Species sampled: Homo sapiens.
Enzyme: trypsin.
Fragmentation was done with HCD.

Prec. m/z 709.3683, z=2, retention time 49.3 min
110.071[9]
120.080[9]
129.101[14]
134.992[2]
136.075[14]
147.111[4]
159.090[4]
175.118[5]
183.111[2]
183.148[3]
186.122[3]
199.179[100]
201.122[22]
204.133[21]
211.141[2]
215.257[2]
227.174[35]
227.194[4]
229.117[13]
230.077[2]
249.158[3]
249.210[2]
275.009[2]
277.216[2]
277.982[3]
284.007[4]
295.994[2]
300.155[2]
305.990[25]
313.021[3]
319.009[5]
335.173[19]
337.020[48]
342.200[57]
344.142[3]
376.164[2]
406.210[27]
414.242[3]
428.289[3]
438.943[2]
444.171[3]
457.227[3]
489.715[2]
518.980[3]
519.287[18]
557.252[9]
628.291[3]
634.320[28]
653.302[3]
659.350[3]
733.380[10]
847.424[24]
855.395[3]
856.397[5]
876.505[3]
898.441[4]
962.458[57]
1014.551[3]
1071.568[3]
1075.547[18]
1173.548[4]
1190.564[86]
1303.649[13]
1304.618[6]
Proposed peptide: ILDIDNVDLAMGK via the M+1 peak (prob. 0.90)
Molecular formula: C61H105N15O21S; Theoretical neutral mass: 1415.7330 Da; Bond coverage: 12 of 12
Peak identities: 129.101 y1-H2O+, 147.111 y1+, 186.122 y2-H2O+, 199.179 a2+, 201.122 internal-LD-CO, 204.133 y2+, 227.174 b2+, 229.117 internal-LD, 230.077 internal-DN, 300.155 internal-DLA, 335.173 y3+, 342.200 b3+, 344.142 internal-DID, 406.210 y4+, 444.171 internal-DNVD, 457.227 internal-LDID, 519.287 y5+, 634.320 y6+, 733.380 y7+, 847.424 y8+, 898.441 b8+, 962.458 y9+, 1075.547 y10+, 1173.548 y11-NH3+, 1190.564 y11+, 1303.649 y12+